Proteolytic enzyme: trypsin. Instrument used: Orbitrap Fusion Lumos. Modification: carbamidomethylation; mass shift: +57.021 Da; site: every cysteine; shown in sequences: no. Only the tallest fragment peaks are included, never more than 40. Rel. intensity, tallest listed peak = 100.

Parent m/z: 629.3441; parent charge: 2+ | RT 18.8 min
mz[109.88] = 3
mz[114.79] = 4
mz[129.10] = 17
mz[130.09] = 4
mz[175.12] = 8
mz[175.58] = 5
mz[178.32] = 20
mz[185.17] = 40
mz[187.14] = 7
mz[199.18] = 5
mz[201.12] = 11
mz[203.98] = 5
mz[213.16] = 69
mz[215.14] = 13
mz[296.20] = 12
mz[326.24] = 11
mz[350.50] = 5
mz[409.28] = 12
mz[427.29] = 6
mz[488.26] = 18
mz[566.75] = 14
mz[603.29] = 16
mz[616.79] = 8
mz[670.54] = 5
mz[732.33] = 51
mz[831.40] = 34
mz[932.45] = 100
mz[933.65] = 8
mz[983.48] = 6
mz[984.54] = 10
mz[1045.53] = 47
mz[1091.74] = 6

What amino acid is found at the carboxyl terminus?
Arginine, R.

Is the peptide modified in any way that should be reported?
No modification to report.

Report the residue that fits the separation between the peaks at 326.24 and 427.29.
The peaks are 101.05 apart, matching threonine (T) with residue mass 101.05.

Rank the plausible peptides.
VLITVEDAQNR - near certain

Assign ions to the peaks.
y1: 175.12
a2: 185.17
int(IT-CO): 187.14
int(TV): 201.12
b2: 213.16
int(IT): 215.14
b3: 326.24
b4-H2O: 409.28
b4: 427.29
y4: 488.26
y5: 603.29
y6: 732.33
y7: 831.40
y8: 932.45
y9: 1045.53

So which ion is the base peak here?
Ion y8 is the peak at m/z 932.45: the last 8 residues (TVEDAQNR), charge 1+.